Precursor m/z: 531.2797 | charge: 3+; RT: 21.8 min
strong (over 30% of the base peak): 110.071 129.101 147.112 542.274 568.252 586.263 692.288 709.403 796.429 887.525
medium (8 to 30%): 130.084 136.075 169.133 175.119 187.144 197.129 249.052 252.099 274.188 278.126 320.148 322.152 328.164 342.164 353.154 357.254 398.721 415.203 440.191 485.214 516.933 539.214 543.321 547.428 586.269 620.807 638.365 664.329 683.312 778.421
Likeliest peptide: [+26.0157]-TGHYTPISAGHSPLK
Estimated confidence: highly likely
PTMs: an acetaldehyde adduct on the N-terminus; Monoisotopic mass: 1590.8154 Da; Bonds covered: 9 of 14
Fragment ions: 147.112 is y1 +K, 357.254 is y3 +PL, 638.365 is y6 +GHS, 709.403 is y7 +A, 796.429 is y8 +S, 398.721 is y8^2+, 322.152 is b3 +[+26.0157]-TGH, 485.214 is b4 +Y, 586.263 is b5 +T, 683.312 is b6 +P, 342.164 is b6^2+, 129.101 is y1-H2O, 130.084 is y1-NH3, 778.421 is y8-H2O, 568.252 is b5-H2O, 110.071 is imm(H), 136.075 is imm(Y)

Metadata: Source species: Arabidopsis thaliana. The study asks whether pseudouridine marks inherited germline small RNAs in Arabidopsis and mouse. This proteomics part immunoprecipitates GFP-tagged NHP2, a cofactor of the pseudouridine synthase DKC1, from Arabidopsis plants and compares it with control immunoprecipitations from wild-type Col-0 plants to find interacting proteins such as Argonautes. Digestion protease: trypsin. The mass spectrometer was Orbitrap Exploris 480.